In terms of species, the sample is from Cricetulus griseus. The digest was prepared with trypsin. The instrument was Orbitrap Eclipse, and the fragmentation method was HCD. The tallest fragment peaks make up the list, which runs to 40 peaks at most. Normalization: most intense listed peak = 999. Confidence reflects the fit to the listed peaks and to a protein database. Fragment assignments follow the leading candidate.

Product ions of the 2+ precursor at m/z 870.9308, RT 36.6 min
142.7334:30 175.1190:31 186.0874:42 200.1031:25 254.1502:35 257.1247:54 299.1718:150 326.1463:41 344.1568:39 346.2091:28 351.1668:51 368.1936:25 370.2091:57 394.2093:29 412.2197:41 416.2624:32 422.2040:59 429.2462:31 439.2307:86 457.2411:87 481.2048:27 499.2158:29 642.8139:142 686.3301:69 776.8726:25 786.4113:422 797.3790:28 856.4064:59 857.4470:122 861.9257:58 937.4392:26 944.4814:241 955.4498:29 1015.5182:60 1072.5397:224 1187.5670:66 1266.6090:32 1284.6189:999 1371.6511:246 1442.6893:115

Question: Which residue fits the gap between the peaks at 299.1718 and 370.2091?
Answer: The match is alanine (A): gap 71.0373, residue mass 71.0371.

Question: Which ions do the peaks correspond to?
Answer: [(175.12, "y1 +R"), (416.26, "y3 +QL"), (786.41, "y7"), (857.45, "y8 +A"), (944.48, "y9 +S"), (1015.52, "y10 +A"), (1072.54, "y11 +G"), (1187.57, "y12 +D"), (1284.62, "y13 +P"), (642.81, "y13(2+)"), (1371.65, "y14 +S"), (686.33, "y14(2+)"), (1442.69, "y15 +A"), (299.17, "b3 +IGQ"), (370.21, "b4 +A"), (457.24, "b5 +S"), (797.38, "b9"), (955.45, "b11 +SA"), (1266.61, "y13-18"), (776.87, "y16-18(2+)"), (439.23, "b5-18"), (937.44, "b11-18"), (429.25, "a5"), (861.93, "p-18(2+)"), (186.09, "int(GQ)"), (200.10, "int(QA)"), (257.12, "int(GQA)"), (344.16, "int(GQAS)"), (499.22, "int(PSGEQ)")]

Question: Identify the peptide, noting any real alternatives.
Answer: IGQASPDGASAPSGEQLR [99%]